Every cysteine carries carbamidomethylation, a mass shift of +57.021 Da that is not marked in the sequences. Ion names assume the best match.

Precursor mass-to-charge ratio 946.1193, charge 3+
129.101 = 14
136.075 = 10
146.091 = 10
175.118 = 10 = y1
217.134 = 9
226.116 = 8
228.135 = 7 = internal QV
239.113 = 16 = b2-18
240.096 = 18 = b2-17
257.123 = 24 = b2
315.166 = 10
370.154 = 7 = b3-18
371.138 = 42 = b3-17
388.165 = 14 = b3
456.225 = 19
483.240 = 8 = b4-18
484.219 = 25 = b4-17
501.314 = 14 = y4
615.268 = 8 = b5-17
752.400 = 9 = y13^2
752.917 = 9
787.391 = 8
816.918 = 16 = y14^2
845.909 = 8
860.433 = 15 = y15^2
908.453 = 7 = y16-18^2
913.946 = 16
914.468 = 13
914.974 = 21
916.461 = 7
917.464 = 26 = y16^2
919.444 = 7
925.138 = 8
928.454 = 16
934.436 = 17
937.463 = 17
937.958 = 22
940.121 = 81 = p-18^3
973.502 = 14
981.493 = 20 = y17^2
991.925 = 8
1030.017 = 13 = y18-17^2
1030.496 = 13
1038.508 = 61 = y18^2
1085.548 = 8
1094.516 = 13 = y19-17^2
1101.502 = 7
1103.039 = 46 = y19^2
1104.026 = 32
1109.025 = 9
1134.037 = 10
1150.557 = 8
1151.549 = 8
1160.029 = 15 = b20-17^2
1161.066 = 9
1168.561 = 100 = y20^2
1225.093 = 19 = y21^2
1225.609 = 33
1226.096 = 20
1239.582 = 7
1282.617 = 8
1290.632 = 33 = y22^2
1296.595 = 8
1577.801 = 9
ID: QQMIMENQNSENTAQVFARDLVNR (0.99)
Mods: none
Monoisotopic mass: 2835.3392 Da
Explained intensity: 59%
Order not fixed by the main ion series: N12-D20, L21-N23

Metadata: Recorded for this sample: run type: standard. Precursor fragmentation: HCD. These are synthetic peptides, not a digest.